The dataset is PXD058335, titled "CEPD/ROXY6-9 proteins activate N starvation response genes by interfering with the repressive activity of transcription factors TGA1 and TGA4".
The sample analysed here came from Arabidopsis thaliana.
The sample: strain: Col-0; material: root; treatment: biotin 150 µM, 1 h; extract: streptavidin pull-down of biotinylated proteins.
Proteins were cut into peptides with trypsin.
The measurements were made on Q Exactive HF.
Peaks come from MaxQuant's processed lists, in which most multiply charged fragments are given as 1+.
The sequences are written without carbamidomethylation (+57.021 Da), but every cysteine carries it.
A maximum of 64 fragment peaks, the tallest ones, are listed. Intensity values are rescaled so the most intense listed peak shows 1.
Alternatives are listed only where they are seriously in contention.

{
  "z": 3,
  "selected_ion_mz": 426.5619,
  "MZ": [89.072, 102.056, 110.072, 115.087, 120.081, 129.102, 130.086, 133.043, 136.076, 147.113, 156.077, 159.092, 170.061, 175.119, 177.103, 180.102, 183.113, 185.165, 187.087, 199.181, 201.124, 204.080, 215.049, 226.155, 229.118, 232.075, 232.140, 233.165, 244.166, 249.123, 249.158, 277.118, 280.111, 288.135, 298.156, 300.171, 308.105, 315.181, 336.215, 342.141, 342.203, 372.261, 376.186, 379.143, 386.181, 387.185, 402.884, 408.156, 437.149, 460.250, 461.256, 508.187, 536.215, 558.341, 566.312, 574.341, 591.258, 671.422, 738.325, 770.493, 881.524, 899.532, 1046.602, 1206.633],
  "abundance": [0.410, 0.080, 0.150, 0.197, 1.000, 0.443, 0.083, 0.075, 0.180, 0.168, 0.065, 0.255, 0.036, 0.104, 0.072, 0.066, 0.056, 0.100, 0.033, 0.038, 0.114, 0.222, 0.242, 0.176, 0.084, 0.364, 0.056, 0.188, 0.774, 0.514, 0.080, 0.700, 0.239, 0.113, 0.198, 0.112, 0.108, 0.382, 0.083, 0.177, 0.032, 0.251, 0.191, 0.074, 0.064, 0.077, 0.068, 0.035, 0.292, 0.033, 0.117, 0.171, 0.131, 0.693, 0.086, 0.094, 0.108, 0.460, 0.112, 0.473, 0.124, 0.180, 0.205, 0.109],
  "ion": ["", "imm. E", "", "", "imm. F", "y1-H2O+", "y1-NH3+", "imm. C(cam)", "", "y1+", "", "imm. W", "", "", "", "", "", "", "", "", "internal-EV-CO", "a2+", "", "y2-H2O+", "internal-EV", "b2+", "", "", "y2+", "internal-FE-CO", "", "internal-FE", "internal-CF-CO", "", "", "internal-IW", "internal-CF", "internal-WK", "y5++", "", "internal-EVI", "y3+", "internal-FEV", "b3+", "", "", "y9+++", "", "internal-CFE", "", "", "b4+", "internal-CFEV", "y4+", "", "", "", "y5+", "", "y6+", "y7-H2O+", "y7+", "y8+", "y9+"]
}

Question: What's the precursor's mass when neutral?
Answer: 1276.664 Da, where the mass equals 3 times (m/z − 1.00728).

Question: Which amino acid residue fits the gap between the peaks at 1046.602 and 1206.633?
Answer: Delta = 160.031; match: cysteine (C) with carbamidomethylation (residue mass 160.031).

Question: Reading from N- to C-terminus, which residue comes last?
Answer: That is lysine (K).

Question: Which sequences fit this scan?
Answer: ACFEVIWKPK (99%)